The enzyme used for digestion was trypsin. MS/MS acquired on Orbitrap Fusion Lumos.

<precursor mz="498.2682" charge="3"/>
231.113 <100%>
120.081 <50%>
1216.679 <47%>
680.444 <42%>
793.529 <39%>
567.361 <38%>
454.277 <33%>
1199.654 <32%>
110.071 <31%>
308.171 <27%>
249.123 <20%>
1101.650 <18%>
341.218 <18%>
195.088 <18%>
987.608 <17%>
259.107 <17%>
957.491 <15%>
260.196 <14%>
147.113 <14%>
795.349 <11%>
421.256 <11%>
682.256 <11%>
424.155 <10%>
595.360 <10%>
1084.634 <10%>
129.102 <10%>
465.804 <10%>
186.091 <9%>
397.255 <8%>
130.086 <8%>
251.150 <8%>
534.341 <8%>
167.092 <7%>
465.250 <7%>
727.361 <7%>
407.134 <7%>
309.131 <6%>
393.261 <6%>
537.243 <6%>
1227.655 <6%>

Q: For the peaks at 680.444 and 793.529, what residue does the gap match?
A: That is a gap of 113.085, so it matches leucine or isoleucine (L/I) (residue mass 113.084).

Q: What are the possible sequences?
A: EFDNGHLLLGHLK
Confidence: secure

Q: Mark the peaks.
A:
immonium H: 110.071
immonium F: 120.081
y1-18: 129.102
y1-17: 130.086
y1: 147.113
int GH-28: 167.092
int GH: 195.088
a2: 249.123
int HL: 251.150
b2-18: 259.107
y2: 260.196
int GHL: 308.171
int NGH: 309.131
y3: 397.255
int GHLL: 421.256
int DNGH: 424.155
y4: 454.277
y5: 567.361
y6: 680.444
b6-18: 682.256
y7: 793.529
y9: 987.608
y10-17: 1084.634
y10: 1101.650
y11-17: 1199.654
y11: 1216.679